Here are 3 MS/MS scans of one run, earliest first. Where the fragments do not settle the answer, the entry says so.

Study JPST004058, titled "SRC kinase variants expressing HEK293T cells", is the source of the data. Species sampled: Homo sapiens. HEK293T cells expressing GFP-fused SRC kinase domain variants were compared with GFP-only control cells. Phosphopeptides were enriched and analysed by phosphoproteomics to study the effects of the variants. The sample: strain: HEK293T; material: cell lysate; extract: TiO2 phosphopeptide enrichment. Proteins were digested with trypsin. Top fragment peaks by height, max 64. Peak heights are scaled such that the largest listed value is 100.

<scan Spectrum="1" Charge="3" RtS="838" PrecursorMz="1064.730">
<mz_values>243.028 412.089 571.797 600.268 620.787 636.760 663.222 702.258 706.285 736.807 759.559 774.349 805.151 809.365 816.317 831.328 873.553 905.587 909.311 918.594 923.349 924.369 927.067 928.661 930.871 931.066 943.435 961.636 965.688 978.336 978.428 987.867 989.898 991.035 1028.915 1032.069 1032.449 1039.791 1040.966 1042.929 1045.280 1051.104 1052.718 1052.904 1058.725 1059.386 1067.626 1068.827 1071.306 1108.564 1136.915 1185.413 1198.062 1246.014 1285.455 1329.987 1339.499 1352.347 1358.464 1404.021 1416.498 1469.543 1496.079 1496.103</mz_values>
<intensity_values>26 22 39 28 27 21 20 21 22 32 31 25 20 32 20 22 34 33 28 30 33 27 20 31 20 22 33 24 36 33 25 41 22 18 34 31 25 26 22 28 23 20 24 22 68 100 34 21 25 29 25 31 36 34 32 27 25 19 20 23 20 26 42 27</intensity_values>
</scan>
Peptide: EEEEGQEEEEEEDEGAKSDQAEEGGS[Phospho]EK
Posterior probability: 0.40
Close rivals: EEEEGQEEEEEEDEGAKS[Phospho]DQAEEGGSEK [0.20]
Too few site-determining ions to place the modification firmly.
Interpreted peaks (best match): {"b6": 702.258, "y14++": 736.807, "y17++": 923.349, "y18++": 987.867, "parent-H3PO4+++": 1032.069, "parent-H2O+++": 1058.725, "y24-NH3++": 1329.987}

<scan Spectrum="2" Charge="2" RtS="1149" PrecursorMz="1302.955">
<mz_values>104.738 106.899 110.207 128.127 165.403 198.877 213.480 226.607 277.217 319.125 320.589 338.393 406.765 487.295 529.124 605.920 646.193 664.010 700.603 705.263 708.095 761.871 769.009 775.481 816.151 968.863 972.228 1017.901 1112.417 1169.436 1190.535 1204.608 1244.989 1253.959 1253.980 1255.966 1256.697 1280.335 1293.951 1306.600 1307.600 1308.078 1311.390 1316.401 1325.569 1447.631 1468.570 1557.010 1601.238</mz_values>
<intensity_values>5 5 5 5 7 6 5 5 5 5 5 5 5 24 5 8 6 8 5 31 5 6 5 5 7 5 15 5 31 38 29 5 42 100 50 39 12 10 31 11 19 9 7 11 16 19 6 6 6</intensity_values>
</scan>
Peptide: S[Phospho]TDEY[Phospho]SEADEEEEEEEGKPSR
Posterior probability: 0.40
Close rivals: S[Phospho]TDEYS[Phospho]EADEEEEEEEGKPSR [0.10]; S[Phospho]T[Phospho]DEYSEADEEEEEEEGKPSR [0.05]
Too few site-determining ions to place the modification firmly.
Interpreted peaks (best match): {"y4": 487.295, "b7": 972.228, "parent-H3PO4++": 1253.959, "parent-H2O++": 1293.951, "y12": 1447.631}

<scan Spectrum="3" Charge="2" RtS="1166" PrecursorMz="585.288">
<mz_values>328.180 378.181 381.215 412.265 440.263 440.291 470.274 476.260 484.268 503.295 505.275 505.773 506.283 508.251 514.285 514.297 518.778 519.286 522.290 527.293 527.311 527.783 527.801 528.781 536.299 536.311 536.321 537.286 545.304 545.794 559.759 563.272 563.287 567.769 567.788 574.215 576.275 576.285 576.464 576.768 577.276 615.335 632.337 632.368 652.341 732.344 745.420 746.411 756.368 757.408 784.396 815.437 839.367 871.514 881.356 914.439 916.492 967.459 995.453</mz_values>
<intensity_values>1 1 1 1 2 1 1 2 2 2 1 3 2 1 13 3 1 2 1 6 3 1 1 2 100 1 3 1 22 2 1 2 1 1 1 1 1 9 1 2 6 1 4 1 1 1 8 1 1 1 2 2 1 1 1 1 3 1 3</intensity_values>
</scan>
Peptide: RTS[Phospho]IETNIR
Posterior probability: 0.70
Close rivals: RT[Phospho]SIETNIR [0.30]
Too few site-determining ions to place the modification firmly.
Interpreted peaks (best match): {"b4-H3PO4": 440.263, "y4": 503.295, "parent-H3PO4++": 536.299, "parent-H2O++": 576.285, "parent-NH3++": 576.768, "y5": 632.337, "y6": 745.420, "b7-H3PO4": 784.396, "a8": 967.459, "b8": 995.453}